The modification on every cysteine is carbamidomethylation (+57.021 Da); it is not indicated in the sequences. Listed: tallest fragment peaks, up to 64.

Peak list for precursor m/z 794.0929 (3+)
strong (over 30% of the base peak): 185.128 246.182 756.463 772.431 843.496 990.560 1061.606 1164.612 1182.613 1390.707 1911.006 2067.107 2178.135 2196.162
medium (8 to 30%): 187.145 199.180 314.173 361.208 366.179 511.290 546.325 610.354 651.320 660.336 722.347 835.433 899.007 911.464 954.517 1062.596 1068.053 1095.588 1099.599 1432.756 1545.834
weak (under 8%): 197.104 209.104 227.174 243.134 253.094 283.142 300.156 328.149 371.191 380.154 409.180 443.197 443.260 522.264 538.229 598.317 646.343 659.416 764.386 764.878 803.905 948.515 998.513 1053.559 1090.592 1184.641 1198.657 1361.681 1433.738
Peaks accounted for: 246.182 = y2 | 361.208 = y3 | 546.325 = y5 | 659.416 = y6 | 756.463 = y7 | 843.496 = y8 | 990.560 = y9 | 1061.606 = y10 | 1198.657 = y11 | 1432.756 = y13 | 1545.834 = y14 | 1911.006 = y17 | 2067.107 = y19 | 2196.162 = y20 | 185.128 = b2 | 314.173 = b3 | 371.191 = b4 | 722.347 = b7 | 835.433 = b8 | 948.515 = b9 | 1095.588 = b10 | 1182.613 = b11 | 660.336 = b12^2 | 1390.707 = b13 | 1068.053 = b20^2 | 2178.135 = y20-H2O | 1164.612 = b11-H2O | 803.905 = b15-H2O^2 | 199.180 = II-CO internal | 209.104 = HA internal | 227.174 = II internal | 243.134 = IE internal | 253.094 = DH internal | 300.156 = IEG internal | 366.179 = DHI internal | 409.180 = GVDH internal | 511.290 = PIGKD internal | 610.354 = PIGKDV internal
What it could be:
1. AIEGVDHIIFSHAFSPIGKDVK (99%)
Mods: none
Monoisotopic mass: 2379.2587 Da
Mass error: -0.8 ppm
Matched intensity: 81%
Cleavages seen: 17 of 21
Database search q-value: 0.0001
Organism: Nitrososphaera viennensis
Order taken from the database: A1-I2, D6-H7, G18-K19, V21-K22

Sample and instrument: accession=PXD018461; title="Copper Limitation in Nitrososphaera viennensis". The material is from Nitrososphaera viennensis EN76. Biomass filtered, bead-beating lysis, TRIzol protein extraction, methanol/acetone wash, in-solution Lys-C/trypsin digestion, desalting; 0.5 µg peptides on EASY-Spray C18, label-free DDA HCD on Q Exactive Plus. Experimental condition: strain: EN76; material: cells; treatment: copper limitation (TETA chelator); time: 13 days; extract: TRIzol protein extract. The digest was prepared with trypsin. The mass spectrometer was Q Exactive Plus. Fragment m/z values are singly charged equivalents where a charge could be assigned, and as recorded otherwise.